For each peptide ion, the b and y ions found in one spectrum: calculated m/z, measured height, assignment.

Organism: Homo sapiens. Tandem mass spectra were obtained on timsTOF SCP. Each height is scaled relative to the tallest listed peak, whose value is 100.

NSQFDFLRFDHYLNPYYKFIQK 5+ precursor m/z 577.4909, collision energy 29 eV
x: 202.082; y: 49; ion: b2
x: 275.171; y: 93; ion: y2
x: 330.141; y: 80; ion: b3
x: 388.255; y: 51; ion: y3
x: 413.745; y: 54; ion: y6^2+
x: 495.276; y: 88; ion: y7^2+
x: 535.324; y: 89; ion: y4
x: 543.803; y: 71; ion: y8^2+
x: 578.283; y: 100; ion: b9^2+
x: 657.366; y: 80; ion: y10^2+
x: 663.419; y: 62; ion: y5
x: 807.427; y: 50; ion: y12^2+
x: 826.482; y: 24; ion: y6
x: 989.545; y: 29; ion: y7
x: 1086.598; y: 39; ion: y8

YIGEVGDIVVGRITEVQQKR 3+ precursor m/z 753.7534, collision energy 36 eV
x: 277.155; y: 68; ion: b2
x: 303.214; y: 38; ion: y2
x: 334.176; y: 25; ion: b3
x: 431.272; y: 20; ion: y3
x: 463.219; y: 52; ion: b4
x: 559.331; y: 22; ion: y4
x: 562.287; y: 23; ion: b5
x: 579.341; y: 49; ion: y9^2+
x: 607.852; y: 28; ion: y10^2+
x: 657.386; y: 41; ion: y11^2+
x: 658.399; y: 28; ion: y5
x: 706.920; y: 36; ion: y12^2+
x: 734.336; y: 29; ion: b7
x: 763.462; y: 41; ion: y13^2+
x: 787.442; y: 4; ion: y6
x: 820.976; y: 36; ion: y14^2+
x: 847.420; y: 26; ion: b8
x: 849.487; y: 100; ion: y15^2+
x: 850.965; y: 22; ion: b16^2+
x: 888.490; y: 10; ion: y7
x: 899.021; y: 29; ion: y16^2+
x: 963.542; y: 10; ion: y17^2+
x: 992.053; y: 54; ion: y18^2+
x: 1048.595; y: 29; ion: y19^2+
x: 1102.578; y: 10; ion: b11

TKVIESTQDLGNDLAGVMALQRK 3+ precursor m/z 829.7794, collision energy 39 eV
x: 230.150; y: 100; ion: b2
x: 303.214; y: 36; ion: y2
x: 329.218; y: 20; ion: b3
x: 373.721; y: 80; ion: y6^2+
x: 431.272; y: 28; ion: y3
x: 442.302; y: 41; ion: b4
x: 451.766; y: 26; ion: y8^2+
x: 487.284; y: 62; ion: y9^2+
x: 543.826; y: 17; ion: y10^2+
x: 544.357; y: 45; ion: y4
x: 571.345; y: 49; ion: b5
x: 601.340; y: 57; ion: y11^2+
x: 615.394; y: 17; ion: y5
x: 643.833; y: 59; ion: b12^2+
x: 658.377; y: 47; ion: b6
x: 701.346; y: 42; ion: b13^2+
x: 746.434; y: 42; ion: y6
x: 757.888; y: 38; ion: b14^2+
x: 759.425; y: 50; ion: b7
x: 793.407; y: 37; ion: b15^2+
x: 800.927; y: 31; ion: y15^2+
x: 845.503; y: 15; ion: y7
x: 864.957; y: 20; ion: y16^2+
x: 902.524; y: 54; ion: y8
x: 915.481; y: 36; ion: y17^2+
x: 958.997; y: 59; ion: y18^2+
x: 973.561; y: 15; ion: y9
x: 1002.510; y: 39; ion: b9
x: 1080.060; y: 35; ion: y20^2+
x: 1129.594; y: 34; ion: y21^2+
x: 1201.672; y: 35; ion: y11
x: 1372.737; y: 20; ion: y13

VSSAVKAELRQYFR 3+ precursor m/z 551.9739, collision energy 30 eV
x: 322.187; y: 44; ion: y2
x: 345.177; y: 46; ion: b4
x: 441.751; y: 58; ion: y6^2+
x: 485.251; y: 72; ion: y3
x: 506.272; y: 71; ion: y7^2+
x: 541.791; y: 46; ion: y8^2+
x: 605.838; y: 54; ion: y9^2+
x: 613.309; y: 74; ion: y4
x: 655.372; y: 59; ion: y10^2+
x: 666.867; y: 76; ion: b12^2+
x: 690.891; y: 50; ion: y11^2+
x: 734.407; y: 85; ion: y12^2+
x: 777.923; y: 100; ion: y13^2+

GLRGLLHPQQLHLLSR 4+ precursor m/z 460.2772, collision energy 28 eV
x: 262.151; y: 27; ion: y2
x: 327.214; y: 45; ion: b3
x: 375.235; y: 85; ion: y3
x: 422.761; y: 69; ion: b8^2+
x: 433.764; y: 99; ion: y7^2+
x: 486.791; y: 74; ion: b9^2+
x: 488.319; y: 100; ion: y4
x: 497.319; y: 50; ion: b5
x: 550.820; y: 52; ion: b10^2+
x: 610.404; y: 52; ion: b6
x: 625.378; y: 30; ion: y5
x: 738.462; y: 9; ion: y6
x: 747.462; y: 30; ion: b7

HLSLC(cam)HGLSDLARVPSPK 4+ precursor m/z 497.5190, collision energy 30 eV
x: 244.166; y: 56; ion: y2
x: 251.150; y: 100; ion: b2
x: 331.198; y: 66; ion: y3
x: 338.182; y: 19; ion: b3
x: 374.682; y: 56; ion: b6^2+
x: 403.192; y: 68; ion: b7^2+
x: 428.250; y: 53; ion: y4
x: 434.274; y: 43; ion: y8^2+
x: 451.266; y: 36; ion: b4
x: 527.319; y: 60; ion: y5
x: 560.764; y: 46; ion: b10^2+
x: 611.297; y: 77; ion: b5
x: 620.356; y: 43; ion: y12^2+
x: 652.824; y: 59; ion: b12^2+
x: 683.420; y: 32; ion: y6
x: 688.886; y: 64; ion: y13^2+
x: 754.457; y: 43; ion: y7
x: 768.901; y: 47; ion: y14^2+
x: 872.452; y: 51; ion: b16^2+
x: 918.461; y: 41; ion: b8
x: 1120.520; y: 53; ion: b10

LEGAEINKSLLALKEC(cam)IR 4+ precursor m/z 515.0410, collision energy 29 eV
x: 243.134; y: 39; ion: b2
x: 353.189; y: 68; ion: y5^2+
x: 371.193; y: 84; ion: b4
x: 448.234; y: 100; ion: y3
x: 501.792; y: 80; ion: y8^2+
x: 577.276; y: 51; ion: y4
x: 705.371; y: 96; ion: y5
x: 722.919; y: 56; ion: y12^2+
x: 779.461; y: 33; ion: y13^2+
x: 818.455; y: 72; ion: y6
x: 843.982; y: 48; ion: y14^2+
x: 889.492; y: 44; ion: y7
x: 1002.576; y: 30; ion: y8
x: 1115.661; y: 17; ion: y9

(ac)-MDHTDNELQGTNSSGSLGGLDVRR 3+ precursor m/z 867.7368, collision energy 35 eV
x: 215.648; y: 45; ion: y3^2+
x: 358.214; y: 28; ion: y6^2+
x: 386.725; y: 28; ion: y7^2+
x: 426.144; y: 100; ion: b3
x: 430.288; y: 92; ion: y3
x: 527.192; y: 41; ion: b4
x: 558.810; y: 69; ion: y11^2+
x: 602.326; y: 40; ion: y12^2+
x: 642.219; y: 26; ion: b5
x: 659.347; y: 59; ion: y13^2+
x: 709.871; y: 42; ion: y14^2+
x: 715.421; y: 32; ion: y6
x: 738.382; y: 38; ion: y15^2+
x: 756.262; y: 43; ion: b6
x: 772.442; y: 36; ion: y7
x: 802.411; y: 55; ion: y16^2+
x: 858.953; y: 47; ion: y17^2+
x: 885.304; y: 36; ion: b7
x: 923.474; y: 25; ion: y18^2+
x: 972.559; y: 29; ion: y9
x: 980.496; y: 34; ion: y19^2+
x: 998.388; y: 18; ion: b8
x: 1029.580; y: 19; ion: y10
x: 1038.009; y: 15; ion: y20^2+
x: 1088.533; y: 62; ion: y21^2+
x: 1126.447; y: 12; ion: b9

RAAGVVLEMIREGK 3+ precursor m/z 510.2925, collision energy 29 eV
x: 204.134; y: 11; ion: y2
x: 277.674; y: 25; ion: b6^2+
x: 299.183; y: 10; ion: b3
x: 301.685; y: 38; ion: y5^2+
x: 333.177; y: 23; ion: y3
x: 356.204; y: 96; ion: b4
x: 367.205; y: 27; ion: y6^2+
x: 431.726; y: 22; ion: y7^2+
x: 455.272; y: 100; ion: b5
x: 488.268; y: 19; ion: y8^2+
x: 489.278; y: 35; ion: y4
x: 554.341; y: 81; ion: b6
x: 598.850; y: 42; ion: b11^2+
x: 602.362; y: 46; ion: y5
x: 667.425; y: 20; ion: b7
x: 686.884; y: 5; ion: y13^2+
x: 691.882; y: 21; ion: b13^2+
x: 733.403; y: 21; ion: y6
x: 796.468; y: 19; ion: b8
x: 862.445; y: 51; ion: y7
x: 927.508; y: 9; ion: b9
x: 975.529; y: 24; ion: y8
x: 1074.598; y: 11; ion: y9